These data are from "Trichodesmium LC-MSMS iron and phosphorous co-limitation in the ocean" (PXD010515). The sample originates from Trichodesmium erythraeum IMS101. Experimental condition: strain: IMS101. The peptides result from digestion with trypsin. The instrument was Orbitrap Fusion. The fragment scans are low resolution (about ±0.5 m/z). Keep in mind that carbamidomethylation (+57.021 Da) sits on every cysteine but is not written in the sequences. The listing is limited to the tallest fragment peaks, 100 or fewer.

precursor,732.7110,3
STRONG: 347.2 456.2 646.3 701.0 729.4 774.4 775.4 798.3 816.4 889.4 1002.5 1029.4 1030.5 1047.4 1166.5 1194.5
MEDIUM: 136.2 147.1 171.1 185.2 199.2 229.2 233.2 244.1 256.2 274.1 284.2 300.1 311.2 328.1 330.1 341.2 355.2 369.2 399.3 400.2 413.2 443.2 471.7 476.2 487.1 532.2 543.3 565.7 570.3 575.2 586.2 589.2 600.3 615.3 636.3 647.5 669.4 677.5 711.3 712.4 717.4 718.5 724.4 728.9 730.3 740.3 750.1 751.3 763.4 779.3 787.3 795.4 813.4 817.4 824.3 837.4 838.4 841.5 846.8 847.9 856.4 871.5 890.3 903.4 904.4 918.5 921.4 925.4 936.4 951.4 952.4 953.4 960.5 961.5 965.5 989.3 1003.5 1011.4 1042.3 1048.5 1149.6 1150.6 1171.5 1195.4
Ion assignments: y9 at 889.4, y8 at 774.4, b7 at 729.4, b11-H2O at 1029.4, y10 at 1002.5, y8 13C at 775.4, b12 at 1194.5, b11 at 1047.4, b8-H2O at 798.3, b11-H2O 13C at 1030.5, b8 at 816.4, b4 at 456.2, y6 at 646.3, y3 at 347.2, y10 13C at 1003.5, b5 at 543.3, y9 13C at 890.3, b7 13C at 730.3, y11 at 1149.6, y3-NH3 at 330.1, y7 at 717.4, b12 13C at 1195.4, b11 13C at 1048.5, b19^2 at 925.4, b7-H2O at 711.3, y4 at 476.2, b8 13C at 817.4, y11^2 at 575.2, b9 at 903.4, b2 at 244.1, y11 13C at 1150.6, y1 at 147.1, y5 at 589.2, b15^2 at 740.3
Top hit: RSVISADSSGSFIDGAGLESLK, probability 99%
Formula: C93H154N26O35; Intensity explained: 47%; Bonds covered: 16 of 21; Species: Trichodesmium erythraeum; Precursor neutral mass: 2195.111 Da; Cleavage: one end was not made by the enzyme